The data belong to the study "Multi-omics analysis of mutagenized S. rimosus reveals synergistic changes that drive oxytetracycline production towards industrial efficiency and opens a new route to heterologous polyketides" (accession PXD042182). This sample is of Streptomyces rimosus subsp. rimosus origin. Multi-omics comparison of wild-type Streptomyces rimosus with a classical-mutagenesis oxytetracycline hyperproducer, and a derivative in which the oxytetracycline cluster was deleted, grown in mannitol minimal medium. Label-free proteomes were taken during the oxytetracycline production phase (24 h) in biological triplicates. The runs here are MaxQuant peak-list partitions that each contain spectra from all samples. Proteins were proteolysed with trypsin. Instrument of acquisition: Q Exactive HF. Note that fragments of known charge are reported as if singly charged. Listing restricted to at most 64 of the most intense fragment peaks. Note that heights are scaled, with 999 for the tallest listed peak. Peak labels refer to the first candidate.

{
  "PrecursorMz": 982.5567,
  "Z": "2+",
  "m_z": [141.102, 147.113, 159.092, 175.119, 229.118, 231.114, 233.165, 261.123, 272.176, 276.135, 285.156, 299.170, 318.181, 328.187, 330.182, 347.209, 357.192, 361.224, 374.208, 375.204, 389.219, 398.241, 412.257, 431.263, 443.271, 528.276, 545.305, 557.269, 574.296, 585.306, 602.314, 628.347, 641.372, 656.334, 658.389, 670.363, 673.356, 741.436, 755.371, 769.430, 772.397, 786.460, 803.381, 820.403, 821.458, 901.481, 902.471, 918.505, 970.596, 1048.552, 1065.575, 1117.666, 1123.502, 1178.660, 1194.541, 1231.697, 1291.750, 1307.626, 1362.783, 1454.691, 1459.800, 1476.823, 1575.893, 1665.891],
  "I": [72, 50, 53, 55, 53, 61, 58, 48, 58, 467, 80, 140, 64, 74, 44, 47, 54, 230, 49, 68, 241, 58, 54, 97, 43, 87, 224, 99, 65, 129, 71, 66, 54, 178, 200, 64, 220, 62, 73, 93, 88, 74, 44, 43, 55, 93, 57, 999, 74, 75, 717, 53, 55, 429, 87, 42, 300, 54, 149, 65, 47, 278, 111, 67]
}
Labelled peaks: y1 147.113, int. PY 261.123, b3 276.135, int. VNA 285.156, int. NAL 299.170, int. GFI 318.181, a4 361.224, int. PYL 374.208, b4 389.219, int. IVNA 398.241, int. NALL 412.257, y4 431.263, y5-NH3 528.276, y5 545.305, b6-NH3 585.306, y6 658.389, b8-NH3 769.430, b8 786.460, y7 821.458, y8-NH3 901.481, y8 918.505, y9-NH3 1048.552, y9 1065.575, y10 1178.660, y11 1291.750, y12 1362.783, y13-NH3 1459.800, y13 1476.823, y14 1575.893
Best candidate: AGFIVNALLFPYLNNAVK
Assignment confidence: very strong, 99%
Mods: none | Chemical formula: C95H146N22O23 | Theoretical neutral mass: 1963.0931 Da | Precursor error: +2.9 ppm | Explained intensity: 70% | Backbone bonds with an ion: 13 of 17 | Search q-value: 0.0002 | Protein match: 3-hydroxybutyryl-CoA dehydrogenase (mmgB1, A0ABY3YV66) | Taxon: Streptomyces rimosus | Measured neutral mass: 1963.099 Da